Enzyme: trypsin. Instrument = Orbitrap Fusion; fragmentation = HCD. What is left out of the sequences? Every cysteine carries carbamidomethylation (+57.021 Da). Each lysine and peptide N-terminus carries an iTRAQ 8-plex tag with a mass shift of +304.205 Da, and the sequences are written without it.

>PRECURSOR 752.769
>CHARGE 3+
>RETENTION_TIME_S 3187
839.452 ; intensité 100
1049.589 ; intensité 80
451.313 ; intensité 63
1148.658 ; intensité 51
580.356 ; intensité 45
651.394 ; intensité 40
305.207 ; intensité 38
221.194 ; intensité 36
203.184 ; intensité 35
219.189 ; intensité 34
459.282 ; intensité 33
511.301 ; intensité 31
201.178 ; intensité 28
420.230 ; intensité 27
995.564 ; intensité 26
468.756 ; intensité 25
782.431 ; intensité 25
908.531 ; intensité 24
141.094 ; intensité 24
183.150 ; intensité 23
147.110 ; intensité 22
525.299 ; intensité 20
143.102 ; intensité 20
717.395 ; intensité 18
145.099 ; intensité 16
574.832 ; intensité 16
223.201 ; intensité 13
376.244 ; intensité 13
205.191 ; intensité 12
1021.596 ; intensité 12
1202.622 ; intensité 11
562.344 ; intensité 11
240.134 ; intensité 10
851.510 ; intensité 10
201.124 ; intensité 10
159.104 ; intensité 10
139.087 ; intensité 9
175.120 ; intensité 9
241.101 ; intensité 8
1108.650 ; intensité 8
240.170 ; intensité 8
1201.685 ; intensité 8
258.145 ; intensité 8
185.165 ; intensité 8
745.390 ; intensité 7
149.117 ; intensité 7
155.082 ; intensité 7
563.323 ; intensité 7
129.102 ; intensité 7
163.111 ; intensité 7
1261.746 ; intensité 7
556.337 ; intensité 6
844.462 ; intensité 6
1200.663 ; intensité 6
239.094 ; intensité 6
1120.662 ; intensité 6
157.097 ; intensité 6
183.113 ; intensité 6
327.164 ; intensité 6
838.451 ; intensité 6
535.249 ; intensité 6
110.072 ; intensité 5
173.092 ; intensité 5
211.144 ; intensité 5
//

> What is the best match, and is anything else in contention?
PGPPEGPIVISGVTAEK
Chance of being right: 0.99

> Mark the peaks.
451.313 (y1) | 580.356 (y2) | 651.394 (y3) | 851.510 (y5) | 908.531 (y6) | 995.564 (y7) | 1108.650 (y8) | 459.282 (b2) | 556.337 (b3) | 782.431 (b5) | 839.452 (b6) | 1049.589 (b8) | 1148.658 (b9) | 1261.746 (b10) | 562.344 (y2-H2O) | 1021.596 (a8) | 1120.662 (a9) | 129.102 (internal GV-CO) | 155.082 (internal GP) | 157.097 (internal GV) | 173.092 (internal TA) | 183.113 (internal IS-H2O) | 183.150 (internal PI-CO) | 201.124 (internal IS) | 211.144 (internal PI) | 240.134 (internal ISG-H2O) | 258.145 (internal ISG)

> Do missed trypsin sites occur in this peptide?
None were missed.

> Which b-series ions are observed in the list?
b2, b3, b5, b6, b8, b9 and b10.

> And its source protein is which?
Titin (A0A480SN35), residues 17412 to 17428; number of other genes with the same peptide: 19.

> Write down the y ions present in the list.
y1, y2, y3, y5, y6, y7 and y8.